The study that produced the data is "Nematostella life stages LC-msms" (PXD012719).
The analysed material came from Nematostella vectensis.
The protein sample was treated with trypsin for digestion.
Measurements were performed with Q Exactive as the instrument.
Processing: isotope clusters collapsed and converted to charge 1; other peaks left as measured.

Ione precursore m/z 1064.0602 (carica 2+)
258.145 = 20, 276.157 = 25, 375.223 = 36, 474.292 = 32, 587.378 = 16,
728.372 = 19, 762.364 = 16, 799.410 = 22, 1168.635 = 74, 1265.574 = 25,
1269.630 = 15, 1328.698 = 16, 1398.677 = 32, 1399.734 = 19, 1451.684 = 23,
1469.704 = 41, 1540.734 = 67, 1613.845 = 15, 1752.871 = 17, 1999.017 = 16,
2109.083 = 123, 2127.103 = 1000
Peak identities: y2-H2O 258.145, y2 276.157, y3 375.223, y4 474.292, y5 587.378, b6 728.372, b15-NH3++ 762.364, b7 799.410, b12 1269.630, y13 1328.698, b13 1398.677, y14 1399.734, b14-H2O 1451.684, b14 1469.704, b15 1540.734, y16 1613.845, b17 1752.871, y19 1999.017, precursor 2127.103
Top candidate: KPC(+57.02)QTIAENAGVEAALVVEK
Certainty: 99%
PTMs: carbamidomethylation on C3 | Monoisotopic mass: 2126.1042 Da | Precursor mass error: +0.8 ppm | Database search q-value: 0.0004 | Protein match: Heat shock protein 60 (NEMVEDRAFT_v1g178049, A7RHS7) | Position in protein: 484-503 | Species: Nematostella vectensis | Neutral mass: 2126.106 Da